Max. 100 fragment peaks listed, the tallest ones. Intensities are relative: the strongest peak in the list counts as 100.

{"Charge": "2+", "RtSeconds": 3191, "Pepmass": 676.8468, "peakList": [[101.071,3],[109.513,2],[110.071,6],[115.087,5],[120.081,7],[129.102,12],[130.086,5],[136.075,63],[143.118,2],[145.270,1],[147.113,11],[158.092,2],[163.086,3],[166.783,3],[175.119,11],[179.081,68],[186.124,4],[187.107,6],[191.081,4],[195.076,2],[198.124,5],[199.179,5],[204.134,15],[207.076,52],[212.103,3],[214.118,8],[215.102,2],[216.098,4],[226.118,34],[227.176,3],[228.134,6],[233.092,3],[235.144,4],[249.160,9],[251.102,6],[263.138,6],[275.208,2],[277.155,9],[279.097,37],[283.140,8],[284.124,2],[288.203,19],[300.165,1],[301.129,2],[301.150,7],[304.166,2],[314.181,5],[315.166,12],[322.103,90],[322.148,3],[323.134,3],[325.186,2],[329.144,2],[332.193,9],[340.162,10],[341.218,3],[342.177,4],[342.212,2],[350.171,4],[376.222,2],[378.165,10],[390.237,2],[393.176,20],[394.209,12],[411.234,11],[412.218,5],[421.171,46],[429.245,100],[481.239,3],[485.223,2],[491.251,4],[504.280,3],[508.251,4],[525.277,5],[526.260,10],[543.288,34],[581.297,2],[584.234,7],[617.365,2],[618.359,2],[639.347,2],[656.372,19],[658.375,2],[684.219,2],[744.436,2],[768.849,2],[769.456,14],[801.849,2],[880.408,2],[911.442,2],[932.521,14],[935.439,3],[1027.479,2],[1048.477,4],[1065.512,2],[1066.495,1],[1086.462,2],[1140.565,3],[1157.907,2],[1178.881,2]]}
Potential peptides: {"[+43.0058]-YDVYLINPQGK": "secure, 99%"}
Modified residues: carbamylation on the N-terminus; Error: +1.4 ppm; Species: Homo sapiens; Measured neutral mass: 1351.679 Da; Order not shown by the fragments: none
Annotation: 101.071 -> Imm-Q, 129.102 -> y1-18, 130.086 -> y1-17, 136.075 -> Imm-Y, 147.113 -> y1, 179.081 -> a1, 186.124 -> y2-18, 187.107 -> y2-17, 198.124 -> int PQ-28, 199.179 -> int LI-28, 204.134 -> y2, 207.076 -> b1, 212.103 -> int NP, 215.102 -> int DV, 226.118 -> int PQ, 227.176 -> int LI, 228.134 -> int IN, 235.144 -> int VY-28, 249.160 -> int YL-28, 263.138 -> int VY, 277.155 -> int YL, 283.140 -> int PQG, 314.181 -> y3-18, 315.166 -> y3-17, 322.103 -> b2, 325.186 -> int INP, 332.193 -> y3, 340.162 -> int NPQ, 341.218 -> int LIN, 376.222 -> int VYL, 378.165 -> int DVY, 390.237 -> int YLI, 393.176 -> a3, 411.234 -> y4-18, 412.218 -> y4-17, 421.171 -> b3, 429.245 -> y4, 491.251 -> int DVYL, 504.280 -> int YLIN, 526.260 -> y5-17, 543.288 -> y5, 584.234 -> b4, 639.347 -> y6-17, 656.372 -> y6, 769.456 -> y7, 932.521 -> y8

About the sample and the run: The material is from Homo sapiens. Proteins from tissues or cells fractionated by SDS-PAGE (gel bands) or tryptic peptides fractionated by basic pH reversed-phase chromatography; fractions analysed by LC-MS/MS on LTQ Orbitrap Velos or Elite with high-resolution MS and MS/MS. Recorded for this sample: clinical group: histologically normal; time: adult; material: CD4+ T cells; extract: basic reversed-phase peptide fractionation; method: basic reversed-phase fractionation, LTQ Orbitrap Velos; fraction: 11. Cleaved with trypsin. How were the ions fragmented? By HCD.